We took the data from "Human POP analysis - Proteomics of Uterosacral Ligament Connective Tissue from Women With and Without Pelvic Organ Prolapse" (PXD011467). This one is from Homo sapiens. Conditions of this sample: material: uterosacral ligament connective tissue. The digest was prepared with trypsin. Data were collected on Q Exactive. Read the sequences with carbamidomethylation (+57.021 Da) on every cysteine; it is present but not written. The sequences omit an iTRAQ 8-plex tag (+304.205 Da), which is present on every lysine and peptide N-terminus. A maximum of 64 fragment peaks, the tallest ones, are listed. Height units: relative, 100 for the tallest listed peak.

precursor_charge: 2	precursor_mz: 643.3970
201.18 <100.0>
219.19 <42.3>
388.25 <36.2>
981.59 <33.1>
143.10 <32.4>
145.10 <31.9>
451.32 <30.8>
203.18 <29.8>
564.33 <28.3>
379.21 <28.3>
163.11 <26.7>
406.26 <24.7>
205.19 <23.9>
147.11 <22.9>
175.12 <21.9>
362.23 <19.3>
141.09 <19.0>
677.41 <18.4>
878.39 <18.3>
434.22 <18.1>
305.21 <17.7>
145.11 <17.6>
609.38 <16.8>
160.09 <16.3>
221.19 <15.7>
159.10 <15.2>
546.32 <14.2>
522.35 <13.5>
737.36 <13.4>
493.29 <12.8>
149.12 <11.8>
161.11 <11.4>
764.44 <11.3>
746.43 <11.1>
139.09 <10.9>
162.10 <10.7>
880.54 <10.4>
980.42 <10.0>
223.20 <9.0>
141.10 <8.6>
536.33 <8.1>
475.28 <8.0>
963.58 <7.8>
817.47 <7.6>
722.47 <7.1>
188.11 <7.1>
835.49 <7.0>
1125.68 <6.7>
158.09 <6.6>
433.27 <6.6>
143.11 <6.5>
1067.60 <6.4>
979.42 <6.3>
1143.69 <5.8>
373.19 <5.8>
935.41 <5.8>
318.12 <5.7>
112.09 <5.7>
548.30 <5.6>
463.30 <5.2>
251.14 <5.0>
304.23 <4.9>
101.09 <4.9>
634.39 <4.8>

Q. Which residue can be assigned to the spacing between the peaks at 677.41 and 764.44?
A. A residue mass of 87.03, that of serine (S), matches the observed gap of 87.03.

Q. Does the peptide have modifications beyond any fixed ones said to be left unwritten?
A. The answer is no.

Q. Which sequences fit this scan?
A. TSALSAK
Probability correct: 0.99

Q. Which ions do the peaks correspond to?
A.
* 388.25 = y5-H2O++
* 451.32 = y1
* 564.33 = b3
* 406.26 = b1
* 677.41 = b4
* 305.21 = cleaved tag
* 609.38 = y3
* 546.32 = b3-H2O
* 522.35 = y2
* 493.29 = b2
* 764.44 = b5
* 746.43 = b5-H2O
* 880.54 = y6
* 536.33 = a3
* 475.28 = b2-H2O
* 817.47 = b6-H2O
* 722.47 = y4
* 634.39 = prec-H2O++

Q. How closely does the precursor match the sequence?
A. The deviation from the calculated m/z of 643.4004 is -5.3 ppm.

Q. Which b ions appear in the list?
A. b1, b2, b3, b4 and b5.

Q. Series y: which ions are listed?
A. y1, y2, y3, y4 and y6.